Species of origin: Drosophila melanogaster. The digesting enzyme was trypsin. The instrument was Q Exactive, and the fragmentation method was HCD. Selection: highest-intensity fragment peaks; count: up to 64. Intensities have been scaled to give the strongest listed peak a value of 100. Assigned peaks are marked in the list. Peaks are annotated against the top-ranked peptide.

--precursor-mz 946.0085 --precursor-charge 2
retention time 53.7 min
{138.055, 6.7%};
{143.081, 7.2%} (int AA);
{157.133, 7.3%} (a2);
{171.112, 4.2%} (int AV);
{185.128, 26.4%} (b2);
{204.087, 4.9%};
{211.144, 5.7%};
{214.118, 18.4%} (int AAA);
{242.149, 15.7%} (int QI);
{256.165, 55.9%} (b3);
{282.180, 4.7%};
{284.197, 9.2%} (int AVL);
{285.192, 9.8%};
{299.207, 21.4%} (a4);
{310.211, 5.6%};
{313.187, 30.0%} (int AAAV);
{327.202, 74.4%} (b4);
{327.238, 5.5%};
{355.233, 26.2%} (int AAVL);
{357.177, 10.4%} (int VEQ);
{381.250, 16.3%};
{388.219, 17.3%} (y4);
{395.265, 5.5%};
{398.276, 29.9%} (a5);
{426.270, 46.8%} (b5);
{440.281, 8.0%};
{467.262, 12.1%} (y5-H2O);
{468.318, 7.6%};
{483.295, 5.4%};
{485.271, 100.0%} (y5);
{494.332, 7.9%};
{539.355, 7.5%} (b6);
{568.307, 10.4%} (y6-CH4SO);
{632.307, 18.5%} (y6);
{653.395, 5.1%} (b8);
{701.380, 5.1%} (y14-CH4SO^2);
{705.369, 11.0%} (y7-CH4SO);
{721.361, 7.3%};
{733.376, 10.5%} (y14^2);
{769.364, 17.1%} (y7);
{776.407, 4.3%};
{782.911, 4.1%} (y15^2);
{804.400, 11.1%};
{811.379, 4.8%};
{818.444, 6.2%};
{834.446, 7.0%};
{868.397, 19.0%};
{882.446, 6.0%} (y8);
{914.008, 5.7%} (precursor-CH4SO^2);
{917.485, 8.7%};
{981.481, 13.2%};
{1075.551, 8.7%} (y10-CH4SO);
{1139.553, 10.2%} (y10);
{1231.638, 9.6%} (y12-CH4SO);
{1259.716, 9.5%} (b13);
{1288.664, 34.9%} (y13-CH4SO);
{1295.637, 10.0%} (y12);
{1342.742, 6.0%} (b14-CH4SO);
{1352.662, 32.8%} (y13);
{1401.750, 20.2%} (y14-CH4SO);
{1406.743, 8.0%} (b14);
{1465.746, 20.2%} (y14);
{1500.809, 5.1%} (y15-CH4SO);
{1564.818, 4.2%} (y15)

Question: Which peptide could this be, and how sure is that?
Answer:
1. LAAAVLGGVEQIHM[Oxidation]PPGSK (confidence 99%)

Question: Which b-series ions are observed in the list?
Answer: b2, b3, b4, b5, b6, b8, b13 and b14.

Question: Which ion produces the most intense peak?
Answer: m/z 485.271 corresponds to y5, i.e. the last 5 residues (PPGSK), charge 1+.